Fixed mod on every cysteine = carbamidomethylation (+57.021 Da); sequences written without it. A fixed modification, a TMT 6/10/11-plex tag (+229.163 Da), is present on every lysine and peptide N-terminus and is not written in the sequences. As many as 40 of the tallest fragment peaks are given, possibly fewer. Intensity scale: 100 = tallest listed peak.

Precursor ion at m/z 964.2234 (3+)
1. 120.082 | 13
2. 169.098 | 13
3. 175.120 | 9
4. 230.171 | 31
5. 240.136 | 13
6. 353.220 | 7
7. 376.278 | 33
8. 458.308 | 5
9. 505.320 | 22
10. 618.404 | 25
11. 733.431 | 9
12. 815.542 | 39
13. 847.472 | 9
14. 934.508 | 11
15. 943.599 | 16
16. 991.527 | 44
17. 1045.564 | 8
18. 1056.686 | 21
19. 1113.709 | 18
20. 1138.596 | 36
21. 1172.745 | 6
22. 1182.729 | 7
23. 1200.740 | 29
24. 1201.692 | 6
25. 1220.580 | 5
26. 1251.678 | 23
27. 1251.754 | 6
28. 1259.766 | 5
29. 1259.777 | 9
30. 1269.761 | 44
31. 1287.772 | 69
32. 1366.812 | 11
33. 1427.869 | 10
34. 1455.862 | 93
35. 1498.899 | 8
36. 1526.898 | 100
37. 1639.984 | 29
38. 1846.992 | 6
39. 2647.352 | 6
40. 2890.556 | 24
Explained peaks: F immonium 120.082; internal PA 169.098; tag ion 230.171; internal PAA 240.136; internal PAAI 353.220; y1 376.278; y2 505.320; y3 618.404; y4 733.431; b3 815.542; y5 847.472; y6 934.508; b5 943.599; y7 991.527; b6 1056.686; b7 1113.709; y8 1138.596; a8 1172.745; b8-H2O 1182.729; b8 1200.740; y9 1251.678; a9 1259.777; b9-H2O 1269.761; b9 1287.772; b10-H2O 1366.812; a11 1427.869; b11 1455.862; a12 1498.899; b12 1526.898; b13 1639.984
Rank 1: KLDGALGSSPAAILFGSNDLEK
Confidence in the match: secure, 99%
Formula: C121[13C]12H219N28[15N]3O39 | Monoisotopic mass: 2889.6420 Da | Taxon: Cupriavidus necator | Neutral mass: 2889.648 Da

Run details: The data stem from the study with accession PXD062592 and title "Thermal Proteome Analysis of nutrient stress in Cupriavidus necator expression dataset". The sample analysed here came from Cupriavidus necator H16. Recorded for this sample: strain: H16; material: cells. Enzymatic digestion was performed using trypsin. The instrument used was Q Exactive. Fragment peaks have been charge-reduced to 1+ wherever their charge could be determined.